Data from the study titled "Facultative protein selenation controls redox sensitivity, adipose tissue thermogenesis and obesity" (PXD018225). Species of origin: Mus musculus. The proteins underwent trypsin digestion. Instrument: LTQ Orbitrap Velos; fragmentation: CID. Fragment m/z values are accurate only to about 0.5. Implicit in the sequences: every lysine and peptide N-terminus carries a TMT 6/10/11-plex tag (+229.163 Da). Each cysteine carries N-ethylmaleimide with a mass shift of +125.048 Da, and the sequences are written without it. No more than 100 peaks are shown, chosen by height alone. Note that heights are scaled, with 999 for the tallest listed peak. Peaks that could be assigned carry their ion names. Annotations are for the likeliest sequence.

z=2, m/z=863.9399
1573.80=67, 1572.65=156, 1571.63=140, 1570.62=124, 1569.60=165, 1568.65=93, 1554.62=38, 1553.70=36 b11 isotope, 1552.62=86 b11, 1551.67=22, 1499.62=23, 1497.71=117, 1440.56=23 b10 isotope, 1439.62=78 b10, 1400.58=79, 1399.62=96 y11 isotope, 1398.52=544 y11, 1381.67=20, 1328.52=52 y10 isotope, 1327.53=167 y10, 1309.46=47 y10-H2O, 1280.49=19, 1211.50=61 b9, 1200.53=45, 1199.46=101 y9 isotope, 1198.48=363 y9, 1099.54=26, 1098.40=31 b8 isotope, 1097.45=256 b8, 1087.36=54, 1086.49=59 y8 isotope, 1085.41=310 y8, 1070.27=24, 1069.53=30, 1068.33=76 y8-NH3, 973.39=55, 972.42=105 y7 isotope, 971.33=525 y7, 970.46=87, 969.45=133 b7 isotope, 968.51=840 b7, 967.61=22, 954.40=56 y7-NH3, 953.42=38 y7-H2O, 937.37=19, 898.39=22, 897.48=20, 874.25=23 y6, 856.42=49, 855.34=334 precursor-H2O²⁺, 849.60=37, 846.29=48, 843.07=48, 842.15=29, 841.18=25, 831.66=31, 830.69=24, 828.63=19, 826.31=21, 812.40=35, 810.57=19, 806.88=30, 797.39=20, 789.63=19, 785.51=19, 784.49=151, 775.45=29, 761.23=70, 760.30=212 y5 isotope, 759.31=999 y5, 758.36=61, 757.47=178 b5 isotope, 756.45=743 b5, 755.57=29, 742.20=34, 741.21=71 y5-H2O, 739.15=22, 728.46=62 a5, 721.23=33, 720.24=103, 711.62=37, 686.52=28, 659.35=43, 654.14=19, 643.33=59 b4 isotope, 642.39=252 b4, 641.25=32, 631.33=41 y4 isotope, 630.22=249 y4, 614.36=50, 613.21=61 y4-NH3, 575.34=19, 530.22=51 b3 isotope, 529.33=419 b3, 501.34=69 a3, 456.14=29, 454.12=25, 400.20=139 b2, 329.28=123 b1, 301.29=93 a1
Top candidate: VAELNPDENCIR (prob. 99%)
Mass error: +5.4 ppm | Intensity explained: 75% | Backbone bonds with an ion: 11 of 11 | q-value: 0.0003 | Species: Mus musculus | Order not shown by the fragments: none